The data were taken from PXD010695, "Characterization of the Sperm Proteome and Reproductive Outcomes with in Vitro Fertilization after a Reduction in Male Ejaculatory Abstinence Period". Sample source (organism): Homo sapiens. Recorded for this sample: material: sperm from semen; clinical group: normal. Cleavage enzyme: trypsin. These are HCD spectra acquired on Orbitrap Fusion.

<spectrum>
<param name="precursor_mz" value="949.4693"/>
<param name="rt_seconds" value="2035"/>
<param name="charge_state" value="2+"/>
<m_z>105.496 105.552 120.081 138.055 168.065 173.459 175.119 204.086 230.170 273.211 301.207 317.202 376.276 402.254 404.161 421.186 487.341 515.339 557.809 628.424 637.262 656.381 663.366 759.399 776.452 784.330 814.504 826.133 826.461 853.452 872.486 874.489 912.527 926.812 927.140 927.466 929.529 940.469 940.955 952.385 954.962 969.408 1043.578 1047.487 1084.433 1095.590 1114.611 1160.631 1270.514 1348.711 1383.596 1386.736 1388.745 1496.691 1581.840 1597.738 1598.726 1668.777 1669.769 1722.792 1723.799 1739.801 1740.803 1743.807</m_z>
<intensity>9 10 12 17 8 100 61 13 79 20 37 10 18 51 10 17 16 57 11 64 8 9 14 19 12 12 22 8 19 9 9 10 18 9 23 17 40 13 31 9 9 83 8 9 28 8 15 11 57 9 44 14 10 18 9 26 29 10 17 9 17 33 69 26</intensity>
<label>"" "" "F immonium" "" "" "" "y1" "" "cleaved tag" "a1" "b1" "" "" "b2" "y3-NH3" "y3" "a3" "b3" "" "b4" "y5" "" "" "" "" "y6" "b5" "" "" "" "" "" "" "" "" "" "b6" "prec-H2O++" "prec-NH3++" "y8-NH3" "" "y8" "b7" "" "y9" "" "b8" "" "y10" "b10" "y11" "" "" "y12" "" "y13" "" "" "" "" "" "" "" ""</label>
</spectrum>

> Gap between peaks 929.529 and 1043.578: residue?
The difference is 114.049, which corresponds to asparagine (N), residue mass 114.043.

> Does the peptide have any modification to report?
Yes, a TMT 6/10/11-plex tag on the N-terminus.

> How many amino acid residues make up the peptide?
Length: 14 residues.

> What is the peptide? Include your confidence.
[TMT6plex]-ATILWDNAFSEMDR
Estimated confidence: 99%